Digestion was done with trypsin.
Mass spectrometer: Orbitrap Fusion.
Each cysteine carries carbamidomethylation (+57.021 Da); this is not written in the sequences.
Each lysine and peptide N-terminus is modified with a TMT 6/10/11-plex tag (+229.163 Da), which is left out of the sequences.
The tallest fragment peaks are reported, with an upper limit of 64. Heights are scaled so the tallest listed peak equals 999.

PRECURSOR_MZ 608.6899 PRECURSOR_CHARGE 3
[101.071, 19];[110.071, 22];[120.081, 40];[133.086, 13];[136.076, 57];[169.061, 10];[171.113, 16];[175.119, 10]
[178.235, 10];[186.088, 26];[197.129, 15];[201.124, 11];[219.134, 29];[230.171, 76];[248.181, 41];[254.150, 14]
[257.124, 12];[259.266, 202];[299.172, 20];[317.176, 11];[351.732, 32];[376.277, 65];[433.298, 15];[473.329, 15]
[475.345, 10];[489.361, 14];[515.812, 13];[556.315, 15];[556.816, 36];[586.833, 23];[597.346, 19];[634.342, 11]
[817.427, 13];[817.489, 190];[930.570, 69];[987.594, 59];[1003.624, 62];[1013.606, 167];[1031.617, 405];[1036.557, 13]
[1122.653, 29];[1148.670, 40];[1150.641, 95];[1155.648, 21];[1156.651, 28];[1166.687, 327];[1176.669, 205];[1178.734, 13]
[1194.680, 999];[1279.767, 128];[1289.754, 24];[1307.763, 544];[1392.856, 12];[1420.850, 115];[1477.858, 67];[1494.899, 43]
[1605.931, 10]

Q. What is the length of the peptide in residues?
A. A total of 12 residues.

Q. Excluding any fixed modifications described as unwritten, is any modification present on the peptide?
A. No, none.

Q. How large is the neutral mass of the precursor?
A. Computed: 1823.048 Da. Method: (m/z − 1.00728) × 3.

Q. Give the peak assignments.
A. y2 at 219.13 | b2^2 at 351.73 | b3 at 817.49 | b4 at 930.57 | b5 at 1031.62 | b6 at 1194.68 | b7 at 1307.76 | b8 at 1420.85 | b10 at 1605.93 | y2-H2O at 201.12 | b5-H2O at 1013.61 | b6-H2O at 1176.67 | b7-H2O at 1289.75 | a5 at 1003.62 | a6 at 1166.69 | a7 at 1279.77 | a8 at 1392.86 | int(LG) at 171.11 | int(GQ) at 186.09 | int(LGQ) at 299.17 | immonium Q at 101.07 | immonium Y at 136.08 | cleaved tag at 230.17

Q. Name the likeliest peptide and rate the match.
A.
* KDDLTYILGQLS | 99%

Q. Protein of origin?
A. Phosphoserine phosphatase RsbX (rsbX, P17906), residues 188 to 199.

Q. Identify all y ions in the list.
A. y2.

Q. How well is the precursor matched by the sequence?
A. From the calculated m/z, 608.6888, an error of +1.8 ppm follows.

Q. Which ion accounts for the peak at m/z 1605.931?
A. The signal at m/z 1605.931 corresponds to b10, namely the first 10 residues (KDDLTYILGQ), charge 1+.